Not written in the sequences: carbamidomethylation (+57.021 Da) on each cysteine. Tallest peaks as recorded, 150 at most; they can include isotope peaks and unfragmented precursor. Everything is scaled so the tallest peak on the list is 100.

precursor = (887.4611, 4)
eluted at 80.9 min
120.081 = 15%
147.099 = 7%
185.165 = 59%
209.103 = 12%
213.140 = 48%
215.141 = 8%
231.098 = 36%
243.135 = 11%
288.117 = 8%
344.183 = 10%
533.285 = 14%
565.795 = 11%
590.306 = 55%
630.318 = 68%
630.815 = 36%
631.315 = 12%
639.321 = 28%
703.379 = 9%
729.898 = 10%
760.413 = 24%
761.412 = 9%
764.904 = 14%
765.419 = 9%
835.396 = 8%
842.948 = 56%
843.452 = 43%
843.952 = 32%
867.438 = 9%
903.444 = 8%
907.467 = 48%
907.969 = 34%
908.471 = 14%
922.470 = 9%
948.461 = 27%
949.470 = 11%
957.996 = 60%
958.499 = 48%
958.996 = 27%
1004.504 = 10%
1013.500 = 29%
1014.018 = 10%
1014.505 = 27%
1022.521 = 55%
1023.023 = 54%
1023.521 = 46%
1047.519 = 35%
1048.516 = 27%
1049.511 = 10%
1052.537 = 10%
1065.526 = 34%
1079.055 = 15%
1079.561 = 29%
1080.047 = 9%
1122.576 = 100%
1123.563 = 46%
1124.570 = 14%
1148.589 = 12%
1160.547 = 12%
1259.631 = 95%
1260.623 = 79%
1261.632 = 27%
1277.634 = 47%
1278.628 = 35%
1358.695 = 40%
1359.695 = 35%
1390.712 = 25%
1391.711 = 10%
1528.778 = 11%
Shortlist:
1) VIETDKDFVTELLETEGVAVVHGSAFGLGPNFR (prob. 0.99)
Chemical formula: C160H248N40O51
Monoisotopic mass: 3545.8042 Da
Precursor mass error: +3.1 ppm
Share of listed intensity explained: 78%
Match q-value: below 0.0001
Protein: Aminotransferase (aspC, Q57C18)
Position in protein: 343-375
Precursor neutral mass: 3545.815 Da
Ions assigned: 120.081 Imm-F; 185.165 a2; 231.098 int ET; 243.135 int IE; 288.117 int TEG; 344.183 int IET; 533.285 y4; 565.795 b10-18^2; 590.306 y5; 630.318 y12^2; 630.815 y12^2 13C; 631.315 y12^2 13C2; 639.321 b11^2; 703.379 y6; 760.413 y7; 761.412 y7 13C; 764.904 y15^2; 842.948 y17^2; 843.452 y17^2 13C; 843.952 y17^2 13C2; 867.438 b15^2; 907.467 y8; 908.471 y8 13C; 948.461 b8; 949.470 b8 13C; 957.996 y19^2; 958.499 y19^2 13C; 958.996 y19^2 13C2; 1013.500 y20-18^2; 1014.018 y20-17^2; 1022.521 y20^2; 1023.023 y20^2 13C; 1023.521 y20^2 13C2; 1047.519 b9; 1048.516 b9 13C; 1049.511 b9 13C2; 1079.055 y21^2; 1079.561 y21^2 13C; 1122.576 y11; 1148.589 b10; 1259.631 y12; 1277.634 b11; 1278.628 b11 13C; 1358.695 y13; 1359.695 y13 13C; 1390.712 b12; 1391.711 b12 13C; 1528.778 y15

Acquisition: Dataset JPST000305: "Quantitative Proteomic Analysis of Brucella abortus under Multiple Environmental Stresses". Organism: Brucella abortus. The sample: strain: 104-M; material: cells. Digest: trypsin. Tandem mass spectra were obtained on Q Exactive.